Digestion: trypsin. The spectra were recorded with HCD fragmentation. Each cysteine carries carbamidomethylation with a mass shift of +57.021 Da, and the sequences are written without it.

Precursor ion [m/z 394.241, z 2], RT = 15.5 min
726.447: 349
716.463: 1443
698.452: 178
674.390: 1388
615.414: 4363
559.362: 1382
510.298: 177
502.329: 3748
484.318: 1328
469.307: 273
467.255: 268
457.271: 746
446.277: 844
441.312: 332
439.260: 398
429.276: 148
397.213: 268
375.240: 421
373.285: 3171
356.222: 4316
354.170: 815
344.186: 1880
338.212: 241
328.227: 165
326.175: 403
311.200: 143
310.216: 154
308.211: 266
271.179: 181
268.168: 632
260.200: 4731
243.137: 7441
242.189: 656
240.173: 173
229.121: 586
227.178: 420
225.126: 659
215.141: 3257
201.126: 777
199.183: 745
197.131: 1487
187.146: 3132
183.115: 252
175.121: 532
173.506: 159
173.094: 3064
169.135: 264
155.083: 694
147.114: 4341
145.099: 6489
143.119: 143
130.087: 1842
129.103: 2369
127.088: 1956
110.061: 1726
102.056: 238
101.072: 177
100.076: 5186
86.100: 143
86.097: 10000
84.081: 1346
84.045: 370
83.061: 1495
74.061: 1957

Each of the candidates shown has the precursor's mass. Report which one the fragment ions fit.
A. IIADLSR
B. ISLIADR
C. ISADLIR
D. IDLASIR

D

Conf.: 98%
Peaks accounted for:
* 86.097 = imm. L/I
* 674.390 = y6
* 559.362 = y5
* 446.277 = y4
* 201.126 = a2
* 229.121 = b2
* 175.121 = y1
* 375.240 = y3
* 271.179 = y2-17